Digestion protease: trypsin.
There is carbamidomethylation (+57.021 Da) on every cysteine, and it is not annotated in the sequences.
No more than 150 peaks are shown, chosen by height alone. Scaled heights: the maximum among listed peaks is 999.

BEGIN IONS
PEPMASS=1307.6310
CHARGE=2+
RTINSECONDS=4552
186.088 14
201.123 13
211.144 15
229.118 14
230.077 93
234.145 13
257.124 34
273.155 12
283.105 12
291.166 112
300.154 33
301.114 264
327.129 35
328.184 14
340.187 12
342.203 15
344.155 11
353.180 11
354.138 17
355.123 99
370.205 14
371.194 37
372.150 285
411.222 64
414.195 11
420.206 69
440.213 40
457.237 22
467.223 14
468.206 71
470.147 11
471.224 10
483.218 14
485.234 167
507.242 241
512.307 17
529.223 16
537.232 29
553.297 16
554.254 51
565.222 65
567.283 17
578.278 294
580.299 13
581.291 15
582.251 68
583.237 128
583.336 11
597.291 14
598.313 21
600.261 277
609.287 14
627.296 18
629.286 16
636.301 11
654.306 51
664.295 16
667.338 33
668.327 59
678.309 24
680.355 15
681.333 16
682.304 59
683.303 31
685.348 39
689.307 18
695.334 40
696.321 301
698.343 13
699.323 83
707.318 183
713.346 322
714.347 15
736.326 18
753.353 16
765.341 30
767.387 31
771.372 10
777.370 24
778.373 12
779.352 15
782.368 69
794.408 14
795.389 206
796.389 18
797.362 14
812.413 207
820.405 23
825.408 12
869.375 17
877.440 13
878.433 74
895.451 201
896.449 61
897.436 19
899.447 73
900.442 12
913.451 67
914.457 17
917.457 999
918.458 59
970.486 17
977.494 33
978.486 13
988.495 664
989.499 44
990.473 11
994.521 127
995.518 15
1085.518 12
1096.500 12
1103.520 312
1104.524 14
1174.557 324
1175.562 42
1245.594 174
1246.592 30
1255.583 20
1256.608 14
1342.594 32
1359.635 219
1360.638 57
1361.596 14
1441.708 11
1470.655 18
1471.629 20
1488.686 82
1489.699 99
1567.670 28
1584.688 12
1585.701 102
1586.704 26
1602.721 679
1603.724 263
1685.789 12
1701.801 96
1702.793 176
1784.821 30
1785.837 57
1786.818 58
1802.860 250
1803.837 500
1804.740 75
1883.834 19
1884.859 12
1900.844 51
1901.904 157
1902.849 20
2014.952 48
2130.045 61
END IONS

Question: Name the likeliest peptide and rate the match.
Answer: DNAALDLVTVNENAADAPLEASEGSK (secure, 99%)

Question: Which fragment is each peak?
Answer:
  234.145 y2 +SK
  291.166 y3 +G
  420.206 y4 +E
  507.242 y5 +S
  578.278 y6 +A
  707.318 y7 +E
  820.405 y8 +L
  917.457 y9 +P
  988.495 y10 +A
  1103.520 y11 +D
  1174.557 y12 +A
  1245.594 y13 +A
  1359.635 y14 +N
  1488.686 y15 +E
  1602.721 y16 +N
  1701.801 y17 +V
  1901.904 y19 +VT
  230.077 b2 +DN
  301.114 b3 +A
  372.150 b4 +A
  485.234 b5 +L
  600.261 b6 +D
  713.346 b7 +L
  812.413 b8 +V
  273.155 y3-18
  689.307 y7-18
  899.447 y9-18
  970.486 y10-18
  1085.518 y11-18
  736.326 y15-17(2+)
  1585.701 y16-17
  1784.821 y18-18
  283.105 b3-18
  354.138 b4-18
  355.123 b4-17
  467.223 b5-18
  468.206 b5-17
  582.251 b6-18
  583.237 b6-17
  695.334 b7-18
  696.321 b7-17
  794.408 b8-18
  795.389 b8-17
  895.451 b9-18
  994.521 b10-18
  344.155 a4
  457.237 a5
  685.348 a7
  186.088 int. NA
  201.123 int. VT
  211.144 int. PL
  229.118 int. LD
  257.124 int. NAA
  300.154 int. ALD
  328.184 int. DLV
  340.187 int. PLE
  342.203 int. LDL
  370.205 int. NAAL
  371.194 int. AALD
  411.222 int. APLE
  627.296 int. PLEASE
  714.347 b7 M+1
  796.389 b8-17 M+1
  896.449 b9-18 M+1
  918.458 y9 M+1
  989.499 y10 M+1
  995.518 b10-18 M+1
  1104.524 y11 M+1
  1175.562 y12 M+1
  1246.592 y13 M+1
  1360.638 y14 M+1
  1489.699 y15 M+1
  1586.704 y16-17 M+1
  1603.724 y16 M+1
  1702.793 y17 M+1
  1785.837 y18-18 M+1

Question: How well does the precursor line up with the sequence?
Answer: The expected m/z is 1307.6276, making the error +2.6 ppm.

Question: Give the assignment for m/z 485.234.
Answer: m/z 485.234 is labelled b5, which refers to the first 5 residues (DNAAL), charge 1+.

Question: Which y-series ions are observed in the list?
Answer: y2, y3, y4, y5, y6, y7, y8, y9, y10, y11, y12, y13, y14, y15, y16, y17 and y19.

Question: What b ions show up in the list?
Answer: b2, b3, b4, b5, b6, b7 and b8.